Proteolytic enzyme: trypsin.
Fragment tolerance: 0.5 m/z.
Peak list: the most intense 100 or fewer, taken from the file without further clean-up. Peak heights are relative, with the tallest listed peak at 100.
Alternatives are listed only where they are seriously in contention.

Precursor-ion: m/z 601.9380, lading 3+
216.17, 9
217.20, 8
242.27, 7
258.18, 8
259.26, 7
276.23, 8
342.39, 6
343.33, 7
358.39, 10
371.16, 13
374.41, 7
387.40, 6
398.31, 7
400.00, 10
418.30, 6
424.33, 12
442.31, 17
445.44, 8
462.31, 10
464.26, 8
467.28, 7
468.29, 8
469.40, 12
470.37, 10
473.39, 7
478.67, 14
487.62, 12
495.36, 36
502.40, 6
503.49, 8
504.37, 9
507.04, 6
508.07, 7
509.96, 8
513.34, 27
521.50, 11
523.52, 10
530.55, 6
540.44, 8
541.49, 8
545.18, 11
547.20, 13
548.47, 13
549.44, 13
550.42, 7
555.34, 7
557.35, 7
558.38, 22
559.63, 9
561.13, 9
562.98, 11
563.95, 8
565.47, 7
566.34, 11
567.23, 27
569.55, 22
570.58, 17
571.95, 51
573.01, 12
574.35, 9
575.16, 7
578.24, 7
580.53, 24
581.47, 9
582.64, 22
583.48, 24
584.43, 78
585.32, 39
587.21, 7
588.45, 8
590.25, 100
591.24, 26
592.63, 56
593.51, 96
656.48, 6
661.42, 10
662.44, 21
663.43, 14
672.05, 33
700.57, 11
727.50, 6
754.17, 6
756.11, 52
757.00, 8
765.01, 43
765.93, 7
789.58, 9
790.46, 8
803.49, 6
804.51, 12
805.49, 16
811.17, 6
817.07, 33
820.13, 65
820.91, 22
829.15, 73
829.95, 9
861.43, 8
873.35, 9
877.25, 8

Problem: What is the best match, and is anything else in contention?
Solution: RQEELAAENTAEGEQE
Confidence in the match: firm

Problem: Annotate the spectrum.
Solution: 276.23 [y2], 462.31 [y4], 662.44 [y6], 877.25 [y8], 656.48 [b5], 727.50 [b6], 400.00 [b7 2+], 464.26 [b8 2+], 521.50 [b9 2+], 571.95 [b10 2+], 672.05 [b12 2+], 700.57 [b13 2+], 765.01 [b14 2+], 829.15 [b15 2+], 258.18 [y2-H2O]

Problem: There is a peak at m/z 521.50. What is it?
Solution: Identity of m/z 521.50: b9 2+ - the first 9 residues (RQEELAAEN), charge 2+.

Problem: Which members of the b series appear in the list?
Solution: b5, b6, b7, b8, b9, b10, b12, b13, b14 and b15.

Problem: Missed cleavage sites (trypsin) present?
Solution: It contains 1, located after R1.

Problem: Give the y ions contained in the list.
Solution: y2, y4, y6 and y8.